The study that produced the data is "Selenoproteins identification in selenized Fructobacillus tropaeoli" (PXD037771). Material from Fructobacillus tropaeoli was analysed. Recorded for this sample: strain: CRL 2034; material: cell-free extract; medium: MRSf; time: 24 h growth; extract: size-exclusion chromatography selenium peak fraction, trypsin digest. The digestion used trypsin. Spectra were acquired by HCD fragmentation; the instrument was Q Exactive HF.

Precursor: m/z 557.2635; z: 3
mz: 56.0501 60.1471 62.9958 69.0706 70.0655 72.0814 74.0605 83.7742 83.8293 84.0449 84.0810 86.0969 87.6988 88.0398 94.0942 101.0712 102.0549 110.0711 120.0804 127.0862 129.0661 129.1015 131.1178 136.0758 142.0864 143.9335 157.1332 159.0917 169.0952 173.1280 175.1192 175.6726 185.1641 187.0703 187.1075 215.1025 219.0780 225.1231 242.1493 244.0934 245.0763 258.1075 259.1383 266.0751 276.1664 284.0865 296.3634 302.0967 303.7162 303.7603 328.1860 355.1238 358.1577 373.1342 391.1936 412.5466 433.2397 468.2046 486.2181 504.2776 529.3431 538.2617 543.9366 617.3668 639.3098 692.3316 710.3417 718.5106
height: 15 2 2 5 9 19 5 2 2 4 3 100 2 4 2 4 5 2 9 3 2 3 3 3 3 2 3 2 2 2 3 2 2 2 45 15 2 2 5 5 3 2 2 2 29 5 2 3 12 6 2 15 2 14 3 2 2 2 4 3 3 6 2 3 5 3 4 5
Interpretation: DVIQDELM(ox)ATFDTR (confidence 0.99)
Theoretical neutral mass: 1668.7665 Da | Intensity explained: 70% | Taxon: Fructobacillus tropaeoli | Measured neutral mass: 1668.769 Da
Assignments:
72.08 → immonium V
74.06 → immonium T
84.04 → immonium E-18
86.10 → immonium L/I
88.04 → a1
101.07 → immonium Q
102.05 → immonium E
120.08 → immonium F
175.12 → y1
187.11 → a2
215.10 → b2
219.08 → int(M(ox)A)
242.15 → int(IQ)
244.09 → int(QD)
245.08 → int(DE)
259.14 → y2-17
276.17 → y2
328.19 → b3
355.12 → int(QDE-18)
358.16 → int(DEL)
373.13 → int(QDE)
391.19 → y3
486.22 → int(IQDE)
538.26 → y4
639.31 → y5
692.33 → y6-18
710.34 → y6